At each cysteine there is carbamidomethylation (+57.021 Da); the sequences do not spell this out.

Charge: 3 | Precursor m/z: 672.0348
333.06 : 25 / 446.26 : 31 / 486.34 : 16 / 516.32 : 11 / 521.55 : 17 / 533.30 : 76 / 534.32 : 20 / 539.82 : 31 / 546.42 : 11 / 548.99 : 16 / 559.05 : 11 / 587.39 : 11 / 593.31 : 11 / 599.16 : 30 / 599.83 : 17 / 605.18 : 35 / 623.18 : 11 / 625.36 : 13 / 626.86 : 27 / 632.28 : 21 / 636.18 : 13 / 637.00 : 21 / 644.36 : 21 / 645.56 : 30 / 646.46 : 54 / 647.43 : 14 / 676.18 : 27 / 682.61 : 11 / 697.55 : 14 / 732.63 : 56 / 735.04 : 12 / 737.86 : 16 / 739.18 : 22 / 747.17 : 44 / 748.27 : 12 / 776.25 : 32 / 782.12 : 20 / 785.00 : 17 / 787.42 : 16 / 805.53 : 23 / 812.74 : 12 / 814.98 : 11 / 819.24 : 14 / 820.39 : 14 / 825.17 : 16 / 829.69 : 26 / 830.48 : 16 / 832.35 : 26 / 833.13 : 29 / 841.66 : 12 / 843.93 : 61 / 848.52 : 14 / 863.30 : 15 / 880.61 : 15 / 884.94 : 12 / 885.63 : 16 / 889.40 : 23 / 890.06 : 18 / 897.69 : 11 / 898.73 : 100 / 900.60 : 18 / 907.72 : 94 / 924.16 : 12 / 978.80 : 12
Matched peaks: 333.06 = y3+ +SAR; 446.26 = y4+ +I; 533.30 = y5+ +S; 646.46 = y6+ +L; 848.52 = y8+ +TT; 548.99 = y10++ +TM[+15.9949]; 907.72 = y17++; 785.00 = b15++; 841.66 = b16++ +I; 884.94 = b17++ +S; 787.42 = b8-H2O+; 732.63 = b14-H2O++; 605.18 = b6+ or y11++; 747.17 = y7+ or y14-H2O++; 805.53 = b8+ or y15++; 534.32 = y5+ isotope; 647.43 = y6+ isotope
Best match: TVFGVTTVLTM[+15.9949]TTLSISAR
Posterior probability: 99%
Alternatives: none
PTMs: oxidation on M11
Monoisotopic mass: 2013.0816 Da
Error: +0.5 ppm
Intensity explained: 37%
Cleavages seen: 8 of 18
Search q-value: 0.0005
Neutral mass: 2013.083 Da
Order not fixed by the main ion series: T1-V2, F3-L9, T10-M11, A18-R19

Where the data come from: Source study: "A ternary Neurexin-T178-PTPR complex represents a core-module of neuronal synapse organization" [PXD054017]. Species listed for the study: Mus musculus and Rattus norvegicus. Sample details: material: brain membrane fraction; treatment: affinity purification with anti-GBRA1; method: Orbitrap Elite, CID top10. Digestion enzyme: trypsin. Fragment tolerance: 0.5 m/z.